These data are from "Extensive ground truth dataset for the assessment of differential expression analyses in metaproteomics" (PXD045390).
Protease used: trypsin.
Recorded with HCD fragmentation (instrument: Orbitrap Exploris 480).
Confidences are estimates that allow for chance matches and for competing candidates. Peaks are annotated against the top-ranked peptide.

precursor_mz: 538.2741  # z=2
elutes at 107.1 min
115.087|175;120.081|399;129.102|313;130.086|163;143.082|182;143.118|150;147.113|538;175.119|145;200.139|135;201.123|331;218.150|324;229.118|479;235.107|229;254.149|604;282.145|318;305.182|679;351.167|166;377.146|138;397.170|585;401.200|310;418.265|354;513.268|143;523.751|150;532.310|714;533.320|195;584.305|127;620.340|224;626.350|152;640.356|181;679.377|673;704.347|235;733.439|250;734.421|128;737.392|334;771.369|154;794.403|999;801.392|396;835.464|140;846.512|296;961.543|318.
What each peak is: 120.08 immonium F, 129.10 y(1)-H2O, 130.09 y(1)-NH3, 147.11 y(1), 200.14 y(2)-H2O, 201.12 y(2)-NH3, 218.15 y(2), 229.12 internal ID, 254.15 a(3), 282.15 b(3), 305.18 y(3), 377.15 internal DFN, 397.17 b(4), 418.27 y(4), 532.31 y(5), 679.38 y(6), 771.37 b(7), 794.40 y(7)
ID: (pyro)-QGIDFNLSAK 99%
PTMs: cyclisation to pyroglutamate on the N-terminus
Chemical formula: C48H74N12O16
Precursor error: -0.9 ppm
Matched intensity: 63%
Bonds covered: 7 of 9
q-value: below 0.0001
Observed mass: 1074.534 Da
Residues whose order the peaks leave open: Q1-I3